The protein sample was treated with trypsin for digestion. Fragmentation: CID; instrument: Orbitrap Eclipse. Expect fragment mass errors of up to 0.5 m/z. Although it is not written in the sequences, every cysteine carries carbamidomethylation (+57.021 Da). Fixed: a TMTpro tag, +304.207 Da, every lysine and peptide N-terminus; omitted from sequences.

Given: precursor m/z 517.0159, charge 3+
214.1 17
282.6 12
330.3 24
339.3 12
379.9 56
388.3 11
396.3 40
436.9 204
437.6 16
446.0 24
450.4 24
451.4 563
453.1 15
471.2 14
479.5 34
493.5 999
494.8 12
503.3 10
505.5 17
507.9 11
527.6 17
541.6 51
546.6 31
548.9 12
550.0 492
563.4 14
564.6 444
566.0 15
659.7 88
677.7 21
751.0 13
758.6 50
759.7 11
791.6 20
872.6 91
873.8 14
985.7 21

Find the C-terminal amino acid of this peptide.
K, lysine.

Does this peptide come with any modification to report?
The answer is no.

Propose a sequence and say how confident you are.
LLVQNILK (confidence 95%)

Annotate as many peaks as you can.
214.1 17 ?
282.6 12 ?
330.3 24 ?
339.3 12 ?
379.9 56 b(4)++
388.3 11 ?
396.3 40 y(4)++
436.9 204 b(5)++
437.6 16 ?
446.0 24 ?
450.4 24 ?
451.4 563 y(1)
453.1 15 ?
471.2 14 ?
479.5 34 ?
493.5 999 b(6)++
494.8 12 ?
503.3 10 ?
505.5 17 ?
507.9 11 ?
527.6 17 ?
541.6 51 ?
546.6 31 ?
548.9 12 ?
550.0 492 b(7)++
563.4 14 ?
564.6 444 y(2)
566.0 15 ?
659.7 88 y(3)-H2O
677.7 21 y(3)
751.0 13 ?
758.6 50 b(4)
759.7 11 b(4) isotope
791.6 20 y(4)
872.6 91 b(5)
873.8 14 b(5) isotope
985.7 21 b(6)

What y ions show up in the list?
y1, y2, y3 and y4.